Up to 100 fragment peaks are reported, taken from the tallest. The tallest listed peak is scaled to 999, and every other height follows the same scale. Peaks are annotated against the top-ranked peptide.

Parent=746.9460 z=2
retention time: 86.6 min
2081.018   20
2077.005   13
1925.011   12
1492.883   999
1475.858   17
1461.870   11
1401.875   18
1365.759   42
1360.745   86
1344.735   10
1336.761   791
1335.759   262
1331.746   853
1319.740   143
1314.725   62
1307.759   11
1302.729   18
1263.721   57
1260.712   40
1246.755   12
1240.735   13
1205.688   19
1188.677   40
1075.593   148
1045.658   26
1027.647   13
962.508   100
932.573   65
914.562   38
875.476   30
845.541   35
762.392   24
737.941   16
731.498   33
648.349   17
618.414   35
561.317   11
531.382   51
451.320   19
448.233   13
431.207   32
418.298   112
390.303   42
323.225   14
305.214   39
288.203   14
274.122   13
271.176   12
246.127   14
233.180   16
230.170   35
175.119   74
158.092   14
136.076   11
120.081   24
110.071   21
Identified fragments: y_1-NH3 = 158.092, y_1 = 175.119, y_2-NH3 = 271.176, y_2 = 288.203, cleaved tag = 305.214, a_1 = 390.303, b_1 = 418.298, y_3-NH3 = 431.207, y_3 = 448.233, b_2 = 531.382, y_4 = 561.317, b_3 = 618.414, y_5 = 648.349, b_4 = 731.498, prec-H2O²⁺ = 737.941, y_6 = 762.392, b_5 = 845.541, y_7 = 875.476, b_6-H2O = 914.562, b_6 = 932.573, y_8 = 962.508, b_7-H2O = 1027.647, b_7 = 1045.658, y_9 = 1075.593, b_8 = 1205.688, prec = 1492.883
Shortlist:
1. [+304.2071]-LISLNSLC[+57.0215]LR | 99%
Formula: C59[13C]7H118N16[15N]2O18S
Share of listed intensity explained: 43%
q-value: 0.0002
Protein: Leucine-rich repeat transmembrane neuronal protein 1 (Lrrtm1, D4A6D8)
Location: 232-241
Neutral mass: 1491.877 Da

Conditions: The sample was prepared from Rattus norvegicus. Experimental condition: material: hippocampus; time: young adult (8 weeks old at start); tmt mix: ethanol gavage and water gavage rats; fraction: 24. The digesting enzyme was trypsin. The instrument was Q Exactive HF.